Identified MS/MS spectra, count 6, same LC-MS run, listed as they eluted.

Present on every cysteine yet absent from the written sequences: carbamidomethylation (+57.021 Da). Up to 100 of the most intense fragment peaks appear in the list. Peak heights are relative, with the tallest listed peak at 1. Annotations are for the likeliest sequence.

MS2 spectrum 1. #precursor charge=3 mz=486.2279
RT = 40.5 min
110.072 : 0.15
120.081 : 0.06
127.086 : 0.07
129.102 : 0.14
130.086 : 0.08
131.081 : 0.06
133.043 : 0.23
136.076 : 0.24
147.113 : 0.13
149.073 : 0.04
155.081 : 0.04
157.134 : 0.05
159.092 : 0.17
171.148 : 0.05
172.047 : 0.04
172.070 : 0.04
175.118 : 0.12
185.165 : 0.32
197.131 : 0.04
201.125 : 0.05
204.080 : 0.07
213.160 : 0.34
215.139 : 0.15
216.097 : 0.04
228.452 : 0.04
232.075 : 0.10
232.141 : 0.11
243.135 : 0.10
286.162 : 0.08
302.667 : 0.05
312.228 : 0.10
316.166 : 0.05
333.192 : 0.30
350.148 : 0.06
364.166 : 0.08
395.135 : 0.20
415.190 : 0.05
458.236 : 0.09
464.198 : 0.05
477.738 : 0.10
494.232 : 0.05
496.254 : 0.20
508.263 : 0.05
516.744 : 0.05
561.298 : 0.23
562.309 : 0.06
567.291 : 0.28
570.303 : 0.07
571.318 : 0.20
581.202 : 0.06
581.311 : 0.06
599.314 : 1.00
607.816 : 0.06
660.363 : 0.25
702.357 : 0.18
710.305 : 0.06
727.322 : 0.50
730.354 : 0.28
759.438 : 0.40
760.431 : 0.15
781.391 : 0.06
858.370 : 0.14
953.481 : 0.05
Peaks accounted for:
ion	m/z
y1	147.113
y2	333.192
y3	496.254
y4	567.291
y5	727.322
y5 2+	364.166
y6	858.370
b5	599.314
b6	730.354
y1-H2O	129.102
y1-NH3	130.086
y2-NH3	316.166
a5	571.318
a6	702.357
CA-CO internal	204.080
EL-CO internal	215.139
CA internal	232.075
EL internal	243.135
YW internal	350.148
CAY internal	395.135
REE internal	415.190
imm. C(cam)	133.043
imm. Y	136.076
imm. W	159.092
Best match: AREELMCAYWK 99%

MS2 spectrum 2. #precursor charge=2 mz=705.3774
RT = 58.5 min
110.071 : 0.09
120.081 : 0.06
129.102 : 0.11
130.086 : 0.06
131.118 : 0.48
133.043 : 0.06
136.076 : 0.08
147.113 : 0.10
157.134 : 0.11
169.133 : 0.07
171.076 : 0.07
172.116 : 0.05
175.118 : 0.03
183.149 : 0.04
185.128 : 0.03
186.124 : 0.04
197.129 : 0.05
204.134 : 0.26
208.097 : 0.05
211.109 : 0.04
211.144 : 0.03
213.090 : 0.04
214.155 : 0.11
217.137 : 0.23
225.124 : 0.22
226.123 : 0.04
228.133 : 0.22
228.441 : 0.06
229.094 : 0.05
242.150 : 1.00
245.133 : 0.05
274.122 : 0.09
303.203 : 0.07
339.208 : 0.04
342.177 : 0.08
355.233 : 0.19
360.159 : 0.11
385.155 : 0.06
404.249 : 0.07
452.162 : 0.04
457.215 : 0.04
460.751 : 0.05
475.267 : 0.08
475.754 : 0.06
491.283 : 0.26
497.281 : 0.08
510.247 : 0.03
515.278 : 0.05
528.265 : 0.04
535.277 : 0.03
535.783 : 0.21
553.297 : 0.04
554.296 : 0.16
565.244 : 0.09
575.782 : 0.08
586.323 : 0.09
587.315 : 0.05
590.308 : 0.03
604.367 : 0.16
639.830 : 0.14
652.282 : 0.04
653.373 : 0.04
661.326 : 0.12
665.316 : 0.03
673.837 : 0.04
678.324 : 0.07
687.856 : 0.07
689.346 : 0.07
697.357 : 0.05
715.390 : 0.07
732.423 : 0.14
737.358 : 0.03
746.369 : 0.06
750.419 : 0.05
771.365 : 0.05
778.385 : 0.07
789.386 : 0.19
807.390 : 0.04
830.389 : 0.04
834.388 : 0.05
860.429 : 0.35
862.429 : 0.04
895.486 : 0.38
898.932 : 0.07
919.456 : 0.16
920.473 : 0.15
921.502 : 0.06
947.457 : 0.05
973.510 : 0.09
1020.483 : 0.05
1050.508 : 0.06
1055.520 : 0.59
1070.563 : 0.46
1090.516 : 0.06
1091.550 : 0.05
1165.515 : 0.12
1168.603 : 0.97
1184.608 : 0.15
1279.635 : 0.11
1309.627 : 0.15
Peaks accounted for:
ion	m/z
y1	147.113
y2	204.134
y3	303.203
y4	404.249
y5	491.283
y6	604.367
y7	732.423
y8	895.486
y9	1055.520
y9 2+	528.265
y10	1168.603
b2	242.150
b3	355.233
b5	678.324
y1-H2O	129.102
y1-NH3	130.086
y2-H2O	186.124
y7-NH3	715.390
y11-NH3	1279.635
y11-H2O 2+	639.830
b2-NH3	225.124
b9-NH3	1090.516
a2	214.155
LC internal	274.122
CYQ internal	452.162
QLCY internal	565.244
imm. C(cam)	133.043
imm. Y	136.076
Best match: LQLCYQLSTVGK 99%

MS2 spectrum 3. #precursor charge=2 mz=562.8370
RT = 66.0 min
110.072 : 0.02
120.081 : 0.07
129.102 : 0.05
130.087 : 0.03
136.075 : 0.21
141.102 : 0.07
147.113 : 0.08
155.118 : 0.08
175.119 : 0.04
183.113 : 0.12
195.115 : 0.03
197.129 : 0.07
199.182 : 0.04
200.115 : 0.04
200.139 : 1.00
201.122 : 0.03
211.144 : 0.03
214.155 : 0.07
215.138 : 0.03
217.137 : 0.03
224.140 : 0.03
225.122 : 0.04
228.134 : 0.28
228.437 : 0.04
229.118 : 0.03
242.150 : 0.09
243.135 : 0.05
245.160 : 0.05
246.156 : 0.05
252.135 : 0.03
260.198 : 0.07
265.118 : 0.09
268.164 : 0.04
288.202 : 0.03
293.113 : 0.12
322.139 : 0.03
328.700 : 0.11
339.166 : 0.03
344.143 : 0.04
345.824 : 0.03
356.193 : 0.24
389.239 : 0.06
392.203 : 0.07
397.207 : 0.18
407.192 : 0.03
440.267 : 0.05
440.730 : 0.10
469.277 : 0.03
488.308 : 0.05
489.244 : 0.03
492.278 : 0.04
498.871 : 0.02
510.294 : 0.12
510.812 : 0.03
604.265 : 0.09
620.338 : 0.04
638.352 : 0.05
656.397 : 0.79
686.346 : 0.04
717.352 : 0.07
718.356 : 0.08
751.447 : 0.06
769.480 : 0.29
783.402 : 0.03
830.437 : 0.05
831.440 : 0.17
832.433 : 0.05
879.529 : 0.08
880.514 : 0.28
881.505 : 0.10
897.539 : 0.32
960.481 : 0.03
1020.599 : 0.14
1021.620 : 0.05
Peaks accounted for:
ion	m/z
y1	147.113
y2	260.198
y3	389.239
y4	488.308
y6	656.397
y6 2+	328.700
y7	769.480
y8	897.539
b2	228.134
b3	356.193
b4	469.277
y1-H2O	129.102
y1-NH3	130.087
y8-H2O	879.529
y8-NH3	880.514
y8-H2O 2+	440.267
b3-NH3	339.166
b6-NH3	620.338
a2	200.139
VE-CO internal	201.122
LP internal	211.144
IQ-CO internal	214.155
EI-CO internal	215.138
EI-H2O internal	225.122
VE internal	229.118
IQ internal	242.150
EI internal	243.135
PAV internal	268.164
PAVE internal	397.207
PAVEI internal	510.294
Best match: NIQLPAVEIK 99%

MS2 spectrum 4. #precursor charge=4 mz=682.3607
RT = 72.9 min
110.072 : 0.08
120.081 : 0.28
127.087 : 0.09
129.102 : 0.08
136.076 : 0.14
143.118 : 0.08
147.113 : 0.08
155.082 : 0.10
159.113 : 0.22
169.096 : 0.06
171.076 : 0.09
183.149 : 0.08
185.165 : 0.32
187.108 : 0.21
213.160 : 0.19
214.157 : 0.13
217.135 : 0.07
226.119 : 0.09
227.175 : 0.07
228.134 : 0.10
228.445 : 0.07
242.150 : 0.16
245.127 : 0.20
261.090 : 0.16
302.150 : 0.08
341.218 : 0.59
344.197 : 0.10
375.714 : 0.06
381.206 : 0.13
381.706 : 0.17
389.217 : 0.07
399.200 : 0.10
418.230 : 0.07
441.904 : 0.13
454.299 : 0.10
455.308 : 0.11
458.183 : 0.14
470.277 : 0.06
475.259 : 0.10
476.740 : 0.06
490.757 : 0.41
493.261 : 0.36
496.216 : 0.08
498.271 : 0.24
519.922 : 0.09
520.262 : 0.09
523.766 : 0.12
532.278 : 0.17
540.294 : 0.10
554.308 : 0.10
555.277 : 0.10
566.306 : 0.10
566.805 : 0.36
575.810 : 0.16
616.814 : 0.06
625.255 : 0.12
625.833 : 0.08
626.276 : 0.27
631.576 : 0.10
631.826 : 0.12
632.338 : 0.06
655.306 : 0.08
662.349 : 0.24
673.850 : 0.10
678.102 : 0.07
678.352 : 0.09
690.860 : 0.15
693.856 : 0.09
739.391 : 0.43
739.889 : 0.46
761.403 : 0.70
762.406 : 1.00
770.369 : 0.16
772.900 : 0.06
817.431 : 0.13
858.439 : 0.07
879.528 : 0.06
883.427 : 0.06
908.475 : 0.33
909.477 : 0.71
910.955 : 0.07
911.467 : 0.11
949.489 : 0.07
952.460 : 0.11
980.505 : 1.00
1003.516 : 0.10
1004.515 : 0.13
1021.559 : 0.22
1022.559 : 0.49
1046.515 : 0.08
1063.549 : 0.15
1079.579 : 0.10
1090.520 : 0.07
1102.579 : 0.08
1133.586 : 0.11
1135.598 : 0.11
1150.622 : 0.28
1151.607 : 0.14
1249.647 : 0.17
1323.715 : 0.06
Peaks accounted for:
ion	m/z
y4	555.277
y6	770.369
y8	980.505
y8 2+	490.757
y9	1079.579
y9 2+	540.294
y11	1323.715
y11 2+	662.349
y11 3+	441.904
y12 2+	690.860
y13 2+	739.391
y13 3+	493.261
y17 3+	655.306
b2	187.108
b9	1021.559
b10	1135.598
b11	1249.647
b12 2+	673.850
b19 2+	1022.559
b2-H2O	169.096
b11-NH3 2+	616.814
b13-NH3 2+	693.856
a2	159.113
precursor-NH3 4+	678.102
precursor 3+	909.477
GPF internal	302.150
PFV internal	344.197
PGPF internal	399.200
PGPFV internal	498.271
imm. H	110.072
imm. F	120.081
precursor-NH3 4+ iso1	678.352
y13 2+ iso1	739.889
Best match: VSPLRPLEENNPGPFVPISQHGWR 99%

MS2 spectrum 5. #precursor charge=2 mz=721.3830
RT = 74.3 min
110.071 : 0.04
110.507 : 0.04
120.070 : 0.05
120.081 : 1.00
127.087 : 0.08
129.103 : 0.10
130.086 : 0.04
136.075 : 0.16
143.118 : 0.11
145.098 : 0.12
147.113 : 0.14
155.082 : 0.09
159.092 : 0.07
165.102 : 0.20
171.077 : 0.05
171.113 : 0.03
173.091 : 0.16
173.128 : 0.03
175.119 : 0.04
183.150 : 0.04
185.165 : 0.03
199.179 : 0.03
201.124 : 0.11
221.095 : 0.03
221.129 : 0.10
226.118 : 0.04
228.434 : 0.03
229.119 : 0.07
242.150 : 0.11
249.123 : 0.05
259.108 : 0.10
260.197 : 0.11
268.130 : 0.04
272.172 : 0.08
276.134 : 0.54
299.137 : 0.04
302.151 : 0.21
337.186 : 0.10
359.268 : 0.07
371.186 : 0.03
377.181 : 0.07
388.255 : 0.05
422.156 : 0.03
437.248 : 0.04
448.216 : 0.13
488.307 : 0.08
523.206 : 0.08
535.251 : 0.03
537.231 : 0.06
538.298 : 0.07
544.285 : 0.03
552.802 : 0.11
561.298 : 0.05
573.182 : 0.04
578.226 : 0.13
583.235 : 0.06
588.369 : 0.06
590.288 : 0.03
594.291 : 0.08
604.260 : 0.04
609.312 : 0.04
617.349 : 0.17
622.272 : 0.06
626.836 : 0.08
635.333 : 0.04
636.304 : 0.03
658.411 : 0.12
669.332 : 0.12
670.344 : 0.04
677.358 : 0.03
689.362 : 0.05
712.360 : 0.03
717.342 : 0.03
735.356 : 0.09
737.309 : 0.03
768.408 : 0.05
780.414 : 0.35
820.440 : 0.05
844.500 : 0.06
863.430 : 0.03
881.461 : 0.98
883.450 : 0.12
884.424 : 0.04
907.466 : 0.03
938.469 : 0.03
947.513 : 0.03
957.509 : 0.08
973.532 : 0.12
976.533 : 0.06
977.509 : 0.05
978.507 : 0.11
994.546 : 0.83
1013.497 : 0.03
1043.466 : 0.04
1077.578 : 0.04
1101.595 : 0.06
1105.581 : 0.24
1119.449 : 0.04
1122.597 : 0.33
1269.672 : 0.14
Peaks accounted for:
ion	m/z
y1	147.113
y2	260.197
y3	359.268
y4	488.307
y5	617.349
y6	780.414
y7	881.461
y8	994.546
y9	1122.597
y10	1269.672
y10 2+	635.333
b2	173.091
b4	448.216
b5	561.298
y1-H2O	129.103
y1-NH3	130.086
y8-H2O	976.533
y8-NH3	977.509
y9-NH3	1105.581
y9-H2O 2+	552.802
y11-NH3 2+	677.358
b2-H2O	155.082
b3-H2O	302.151
a2	145.098
EV-CO internal	201.124
TF-CO internal	221.129
EV internal	229.119
QL internal	242.150
TF internal	249.123
FQ internal	276.134
TFQ internal	377.181
YEE internal	422.156
TYEE internal	523.206
imm. F	120.081
imm. Y	136.075
Best match: ATFQLTYEEVLK 99%

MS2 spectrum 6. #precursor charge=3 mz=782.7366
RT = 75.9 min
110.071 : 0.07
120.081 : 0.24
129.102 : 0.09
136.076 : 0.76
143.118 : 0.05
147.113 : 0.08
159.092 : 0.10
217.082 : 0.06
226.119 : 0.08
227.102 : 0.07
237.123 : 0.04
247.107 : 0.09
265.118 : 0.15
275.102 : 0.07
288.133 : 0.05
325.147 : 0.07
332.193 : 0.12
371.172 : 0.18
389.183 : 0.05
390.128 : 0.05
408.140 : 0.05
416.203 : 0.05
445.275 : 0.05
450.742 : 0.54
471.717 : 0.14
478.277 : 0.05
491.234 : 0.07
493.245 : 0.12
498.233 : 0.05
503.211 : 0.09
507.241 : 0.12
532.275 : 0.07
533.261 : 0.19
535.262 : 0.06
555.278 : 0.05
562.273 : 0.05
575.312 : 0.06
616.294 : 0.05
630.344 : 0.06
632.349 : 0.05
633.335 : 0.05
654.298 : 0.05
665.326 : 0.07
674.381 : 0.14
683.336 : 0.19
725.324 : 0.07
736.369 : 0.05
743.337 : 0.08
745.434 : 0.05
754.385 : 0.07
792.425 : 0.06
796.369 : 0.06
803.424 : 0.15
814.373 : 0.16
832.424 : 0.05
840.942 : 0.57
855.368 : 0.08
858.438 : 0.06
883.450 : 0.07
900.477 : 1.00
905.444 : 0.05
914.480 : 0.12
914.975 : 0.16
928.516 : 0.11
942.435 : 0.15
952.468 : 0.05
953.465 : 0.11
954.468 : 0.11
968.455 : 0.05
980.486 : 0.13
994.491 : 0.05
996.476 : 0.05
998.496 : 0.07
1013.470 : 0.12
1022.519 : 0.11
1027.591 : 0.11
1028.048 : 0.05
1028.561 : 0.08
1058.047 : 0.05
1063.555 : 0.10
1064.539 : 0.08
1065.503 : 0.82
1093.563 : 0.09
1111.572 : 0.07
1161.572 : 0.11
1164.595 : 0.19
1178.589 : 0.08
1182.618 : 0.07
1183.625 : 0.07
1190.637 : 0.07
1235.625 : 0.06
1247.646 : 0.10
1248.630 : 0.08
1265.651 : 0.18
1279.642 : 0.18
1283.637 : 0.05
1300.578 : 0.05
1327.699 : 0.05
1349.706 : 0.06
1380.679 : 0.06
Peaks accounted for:
ion	m/z
y1	147.113
y5	575.312
y6	674.381
y7	803.424
y8	900.477
y8 2+	450.742
y9	1063.555
y9 2+	532.275
y10	1164.595
y11	1235.625
b3	408.140
b8	998.496
b9	1111.572
b10	1182.618
y1-H2O	129.102
y8-NH3	883.450
b2-H2O	275.102
b3-H2O	390.128
b4-H2O	503.211
b5-H2O	616.294
b8-H2O	980.486
b8-NH3 2+	491.234
b9-H2O	1093.563
b11-H2O	1265.651
b11-H2O 2+	633.335
a2	265.118
IVHQ internal	478.277
imm. H	110.071
imm. Y	136.076
b10 iso1	1183.625
Best match: EYDLIVHQLATYPEVNNSIK 99%
Probable co-eluting peptide: ETFHDIAQAASEFPGAQHYVGGNAALIGQK (4+), giving y3 332.193, y4 445.275, b6 743.337, b7 814.373, y10 928.516, b8 942.435, b9 1013.470, y11 1027.591, b12 1300.578

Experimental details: Source organism: Rattus norvegicus. The sample: material: decellularized polycaprolactone fiber reinforced biotube. The proteins had been digested by trypsin. The measurements used Orbitrap Fusion as the mass spectrometer and HCD for fragmentation.